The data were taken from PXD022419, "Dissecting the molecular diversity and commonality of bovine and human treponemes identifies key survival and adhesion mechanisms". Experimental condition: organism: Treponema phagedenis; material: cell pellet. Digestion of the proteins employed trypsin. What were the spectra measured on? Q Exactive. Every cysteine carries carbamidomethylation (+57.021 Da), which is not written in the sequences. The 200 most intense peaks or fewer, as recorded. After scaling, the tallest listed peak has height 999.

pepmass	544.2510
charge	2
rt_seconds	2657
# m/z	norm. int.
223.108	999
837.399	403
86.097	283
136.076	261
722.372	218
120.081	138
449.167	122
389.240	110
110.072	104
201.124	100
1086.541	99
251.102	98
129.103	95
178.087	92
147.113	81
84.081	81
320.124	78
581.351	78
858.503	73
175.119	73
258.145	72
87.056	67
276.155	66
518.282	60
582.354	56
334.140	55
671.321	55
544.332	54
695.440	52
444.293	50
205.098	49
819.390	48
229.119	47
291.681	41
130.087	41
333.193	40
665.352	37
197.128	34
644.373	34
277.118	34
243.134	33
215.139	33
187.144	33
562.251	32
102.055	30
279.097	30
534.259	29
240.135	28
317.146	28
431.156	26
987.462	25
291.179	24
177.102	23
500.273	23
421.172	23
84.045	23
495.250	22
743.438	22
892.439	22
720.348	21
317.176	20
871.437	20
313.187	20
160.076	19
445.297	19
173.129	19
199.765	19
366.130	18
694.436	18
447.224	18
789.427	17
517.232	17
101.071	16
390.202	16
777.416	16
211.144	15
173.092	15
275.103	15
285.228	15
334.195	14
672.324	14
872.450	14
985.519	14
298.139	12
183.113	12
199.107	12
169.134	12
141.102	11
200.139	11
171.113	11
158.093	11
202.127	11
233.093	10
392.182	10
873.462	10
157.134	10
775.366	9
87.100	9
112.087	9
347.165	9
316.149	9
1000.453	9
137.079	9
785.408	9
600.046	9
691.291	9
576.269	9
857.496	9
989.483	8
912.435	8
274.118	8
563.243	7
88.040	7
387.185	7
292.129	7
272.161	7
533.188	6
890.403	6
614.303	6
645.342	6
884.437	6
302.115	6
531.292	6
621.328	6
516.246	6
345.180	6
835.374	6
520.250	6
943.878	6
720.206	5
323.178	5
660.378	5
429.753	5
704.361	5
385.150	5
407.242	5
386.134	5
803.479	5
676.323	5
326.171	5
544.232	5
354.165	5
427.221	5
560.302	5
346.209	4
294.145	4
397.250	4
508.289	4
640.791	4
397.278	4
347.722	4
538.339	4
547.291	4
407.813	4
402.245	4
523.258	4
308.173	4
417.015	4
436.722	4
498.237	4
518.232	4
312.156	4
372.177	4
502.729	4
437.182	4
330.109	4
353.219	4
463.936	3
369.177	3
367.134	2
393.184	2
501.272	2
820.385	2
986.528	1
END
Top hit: SYDGFELEK, 99%
Formula: C49H70N10O18
Backbone bonds with an ion: 7 of 8
Source protein: Flagellar filament outer layer protein FlaA (FUT82_03550, A0A0B7GV46)
Neutral mass: 1086.487 Da
Specificity: one end was not made by the enzyme
What each peak is: 84.045: E-H2O immonium; 84.081: K-NH3 immonium; 86.097: L/I immonium; 87.100: L/I immonium isotope; 88.040: D immonium; 102.055: E immonium; 120.081: F immonium; 129.103: y1-H2O; 130.087: y1-NH3; 136.076: Y immonium; 137.079: Y immonium isotope; 147.113: y1; 177.102: GF-CO internal; 205.098: GF internal; 215.139: EL-CO internal; 223.108: a2; 233.093: b2-H2O; 243.134: EL internal; 251.102: b2; 258.145: y2-H2O; 276.155: y2; 277.118: FE internal; 279.097: YD internal; 320.124: DGF internal; 334.140: GFE internal; 354.165: ELE-H2O internal; 366.130: b3; 367.134: b3 isotope; 372.177: ELE internal; 389.240: y3; 390.202: FEL internal; 447.224: GFEL internal; 449.167: DGFE internal; 500.273: y4-H2O; 501.272: y4-H2O isotope; 518.282: y4; 665.352: y5; 704.361: y6-H2O; 722.372: y6; 819.390: y7-H2O; 837.399: y7